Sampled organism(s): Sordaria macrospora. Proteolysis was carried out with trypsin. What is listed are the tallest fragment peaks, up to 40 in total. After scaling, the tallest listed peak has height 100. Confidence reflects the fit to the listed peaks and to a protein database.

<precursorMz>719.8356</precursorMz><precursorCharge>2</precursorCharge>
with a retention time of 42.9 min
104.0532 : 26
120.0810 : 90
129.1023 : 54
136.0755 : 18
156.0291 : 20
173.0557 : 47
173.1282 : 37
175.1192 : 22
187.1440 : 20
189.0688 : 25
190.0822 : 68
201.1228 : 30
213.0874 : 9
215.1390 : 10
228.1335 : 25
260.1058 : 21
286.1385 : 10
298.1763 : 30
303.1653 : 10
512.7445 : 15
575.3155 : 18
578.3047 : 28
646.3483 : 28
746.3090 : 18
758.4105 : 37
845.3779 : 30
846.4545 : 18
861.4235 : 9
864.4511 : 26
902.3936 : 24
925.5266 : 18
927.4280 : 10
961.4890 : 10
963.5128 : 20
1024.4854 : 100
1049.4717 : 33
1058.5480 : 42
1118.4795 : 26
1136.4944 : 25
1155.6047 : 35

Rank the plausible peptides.
MGAENKDVGFSLNG [99%]

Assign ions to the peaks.
104.05: imm. M, 120.08: imm. F, 173.06: y2-NH3, 189.07: b2, 190.08: y2, 260.11: b3, 286.14: y3-NH3, 303.17: y3, 746.31: b7, 845.38: b8, 902.39: b9, 1049.47: b10, 1118.48: b11-H2O, 1136.49: b11
Probable second peptide in the scan: KVTSENVPPKQEGVGAVPPDSLAAESIR [z=4] - 175.12: y1, 575.32: y5, 646.35: y6, 961.49: y9, 1058.55: y10